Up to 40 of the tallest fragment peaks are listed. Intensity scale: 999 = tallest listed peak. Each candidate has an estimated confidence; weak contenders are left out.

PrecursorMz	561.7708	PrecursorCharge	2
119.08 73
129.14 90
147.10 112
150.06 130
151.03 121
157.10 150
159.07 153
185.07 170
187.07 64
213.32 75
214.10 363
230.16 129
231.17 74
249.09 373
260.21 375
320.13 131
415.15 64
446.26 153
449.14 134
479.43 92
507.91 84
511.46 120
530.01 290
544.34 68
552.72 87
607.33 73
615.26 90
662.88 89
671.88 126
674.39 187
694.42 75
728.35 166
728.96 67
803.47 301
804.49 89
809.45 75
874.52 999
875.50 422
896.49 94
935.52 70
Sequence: TM(ox)AEIDADLK, probability 99%
PTMs: oxidation on M2 | Formula: C46H79N11O19S | Calculated mass: 1121.5274 Da | Precursor mass error: -0.4 ppm | Organism: Ruminiclostridium cellulolyticum | Precursor neutral mass: 1121.527 Da
Assignments: 147.10 y(1); 260.21 y(2); 446.26 y(4); 674.39 y(6); 803.47 y(7); 874.52 y(8); 511.46 y(9)^2; 249.09 b(2); 320.13 b(3); 449.14 b(4); 129.14 y(1)-18; 552.72 parent-18^2; 804.49 y(7) M+1; 875.50 y(8) M+1

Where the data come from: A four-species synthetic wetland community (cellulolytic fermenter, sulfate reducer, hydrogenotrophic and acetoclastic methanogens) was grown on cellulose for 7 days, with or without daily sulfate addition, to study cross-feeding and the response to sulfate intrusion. Cleaved with trypsin. The fragmentation method was HCD, and the measurements were made on LTQ Orbitrap Elite. Low-resolution MS/MS; allow 0.5 m/z on fragment masses.